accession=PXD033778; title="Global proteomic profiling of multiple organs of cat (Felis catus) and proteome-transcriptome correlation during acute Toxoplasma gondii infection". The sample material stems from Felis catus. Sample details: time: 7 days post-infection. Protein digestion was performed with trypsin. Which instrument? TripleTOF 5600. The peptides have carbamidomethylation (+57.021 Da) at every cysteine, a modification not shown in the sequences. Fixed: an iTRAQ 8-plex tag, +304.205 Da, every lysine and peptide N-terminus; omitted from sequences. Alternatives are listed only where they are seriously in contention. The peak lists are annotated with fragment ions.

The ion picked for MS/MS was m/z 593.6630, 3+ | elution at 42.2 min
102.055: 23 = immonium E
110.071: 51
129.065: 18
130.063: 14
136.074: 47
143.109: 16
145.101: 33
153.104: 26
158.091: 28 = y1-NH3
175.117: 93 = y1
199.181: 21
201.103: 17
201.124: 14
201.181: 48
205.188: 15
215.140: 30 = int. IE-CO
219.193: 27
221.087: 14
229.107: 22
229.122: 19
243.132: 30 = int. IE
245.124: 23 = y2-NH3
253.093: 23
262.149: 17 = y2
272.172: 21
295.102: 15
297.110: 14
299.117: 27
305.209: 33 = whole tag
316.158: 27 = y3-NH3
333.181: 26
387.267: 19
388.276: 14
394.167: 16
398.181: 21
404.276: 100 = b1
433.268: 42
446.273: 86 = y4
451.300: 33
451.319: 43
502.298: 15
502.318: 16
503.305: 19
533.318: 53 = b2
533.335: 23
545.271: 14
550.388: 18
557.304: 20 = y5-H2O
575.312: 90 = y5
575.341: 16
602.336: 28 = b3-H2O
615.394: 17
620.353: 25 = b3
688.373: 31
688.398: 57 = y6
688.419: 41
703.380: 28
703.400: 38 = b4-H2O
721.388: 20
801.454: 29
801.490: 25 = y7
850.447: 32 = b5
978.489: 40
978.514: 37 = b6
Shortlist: {"VESTEQLIEIASR": "99%"}
PTMs: only the fixed ones
Chemical formula: C69[13C]7H131N20[15N]O27
Theoretical neutral mass: 1777.9728 Da
Precursor mass error: -3.2 ppm
Matched intensity: 46%
From protein: Laminin subunit gamma 1 (LAMC1, A0ABI7WDT1)
Location: 1104-1116
Species: Felis catus
Measured neutral mass: 1777.967 Da
Order taken from the database: T4-E5, I10-A11